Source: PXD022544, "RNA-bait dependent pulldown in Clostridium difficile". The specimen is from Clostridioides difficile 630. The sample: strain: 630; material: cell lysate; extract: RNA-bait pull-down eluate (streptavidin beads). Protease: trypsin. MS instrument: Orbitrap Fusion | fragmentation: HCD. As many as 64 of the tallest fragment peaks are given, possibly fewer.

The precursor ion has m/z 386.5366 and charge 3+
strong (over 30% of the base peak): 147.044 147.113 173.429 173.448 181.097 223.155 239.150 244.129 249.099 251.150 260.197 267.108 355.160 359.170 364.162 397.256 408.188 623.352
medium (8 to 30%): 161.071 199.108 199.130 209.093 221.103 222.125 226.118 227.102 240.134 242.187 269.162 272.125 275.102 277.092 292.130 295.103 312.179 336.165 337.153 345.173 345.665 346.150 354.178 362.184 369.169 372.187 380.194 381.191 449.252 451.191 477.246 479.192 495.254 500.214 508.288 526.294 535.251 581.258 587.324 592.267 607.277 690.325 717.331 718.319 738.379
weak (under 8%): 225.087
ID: YQKDPEHIK
ID confidence: 99%
Modifications: none; Formula: C52H80N14O16; Calculated mass: 1156.5877 Da; Intensity explained: 34%; Bond coverage: 7 of 8; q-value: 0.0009; From protein: ATP-dependent RNA helicase CshA (CD630_07610, Q189V7); Residues: 199-207; Taxon: Clostridioides difficile; Measured neutral mass: 1156.588 Da; Order taken from the database: Y1-Q2
Peak assignments: 147.113 [y1 +K]; 260.197 [y2 +I]; 397.256 [y3 +H]; 199.130 [y3 2+]; 526.294 [y4 +E]; 623.352 [y5 +P]; 312.179 [y5 2+]; 738.379 [y6 +D]; 292.130 [b2 +YQ]; 535.251 [b4 +KD]; 242.187 [y2-H2O]; 508.288 [y4-H2O]; 275.102 [b2-NH3]; 346.150 [int(PEH-H2O)]; 362.184 [int(EHI-H2O)]; 364.162 [int(PEH)]; 372.187 [int(QKD)]; 380.194 [int(EHI)]; 477.246 [int(PEHI)]; 479.192 [int(DPEH)]